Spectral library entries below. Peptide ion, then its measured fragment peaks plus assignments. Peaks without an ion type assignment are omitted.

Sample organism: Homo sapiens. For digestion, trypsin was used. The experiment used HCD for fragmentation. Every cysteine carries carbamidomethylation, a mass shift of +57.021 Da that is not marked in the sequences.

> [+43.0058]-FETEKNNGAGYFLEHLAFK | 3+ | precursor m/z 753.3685
102.056 10 "imm. E"; 110.072 27 "imm. H"; 120.081 100 "imm. F"; 129.103 42 "y1-H2O";
130.087 16 "y1-NH3"; 136.076 89 "imm. Y"; 147.113 32 "y1"; 163.087 46 "a1";
191.082 37 "b1"; 258.145 8 "int EK"; 294.182 16 "y2"; 320.125 11 "b2";
365.219 15 "y3"; 478.303 12 "y4"; 482.212 9 "b8^2+"; 502.782 16 "y8^2+";
615.362 20 "y5"; 744.406 29 "y6"; 854.943 9 "y15^2+"; 857.489 36 "y7";
969.990 9 "y17^2+"; 970.494 13 "y17^2+ 13C"; 1004.559 38 "y8"; 1034.513 9 "y18^2+";
1167.626 9 "y9"; 1224.646 18 "y10"
Certainty: almost certain, 99%

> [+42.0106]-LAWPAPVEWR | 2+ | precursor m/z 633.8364
128.107 8 "a1"; 141.103 5 "int PA-CO"; 159.092 39 "imm. W"; 169.098 5 "int PA";
175.120 4 "y1"; 199.144 18 "a2"; 209.129 4 "b2-H2O"; 227.139 31 "b2";
343.684 6 "y5^2+"; 355.178 2 "int AWP"; 361.199 4 "y2"; 413.219 3 "b3";
427.734 4 "y7^2+"; 520.772 4 "y8^2+"; 686.364 21 "y5"; 757.413 6 "y6";
854.453 100 "y7"; 1040.527 14 "y8"; 1111.584 4 "y9"
Certainty: almost certain, 99%

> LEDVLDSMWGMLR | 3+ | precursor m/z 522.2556
104.053 25 "imm. M"; 159.092 79 "imm. W"; 175.119 19 "y1"; 187.108 11 "int DV-CO";
201.124 5 "int LD-CO"; 215.103 8 "int DV"; 215.139 11 "a2"; 229.119 5 "int LD";
243.134 13 "b2"; 245.078 4 "int ED"; 271.177 7 "y2-NH3"; 288.204 8 "y2";
316.151 5 "int LDS"; 323.163 24 "y5-NH3^2+"; 328.188 5 "int DVL"; 344.147 5 "int EDV";
358.162 21 "b3"; 419.245 9 "y3"; 429.235 10 "a4"; 457.230 12 "b4";
459.238 7 "y4-NH3"; 476.266 100 "y4"; 662.345 85 "y5"; 793.385 5 "y6";
880.419 5 "y7"; 995.443 6 "y8"
Certainty: almost certain, 99%

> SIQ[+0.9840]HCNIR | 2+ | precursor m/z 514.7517
158.093 4 "y1-NH3"; 173.129 100 "a2"; 175.119 19 "y1"; 201.123 15 "b2";
267.109 6 "int Q[+0.9840]H"; 275.081 2 "int CN"; 288.203 9 "y2"; 350.171 24 "y5^2+";
385.219 4 "y3-NH3"; 402.247 11 "y3"; 414.694 6 "y6^2+"; 427.141 4 "int Q[+0.9840]HC";
467.223 3 "b4"; 471.235 3 "y7^2+"; 545.251 5 "y4-NH3"; 562.277 51 "y4";
682.311 3 "y5-NH3"; 699.335 35 "y5"; 828.378 41 "y6"
Certainty: almost certain, 99%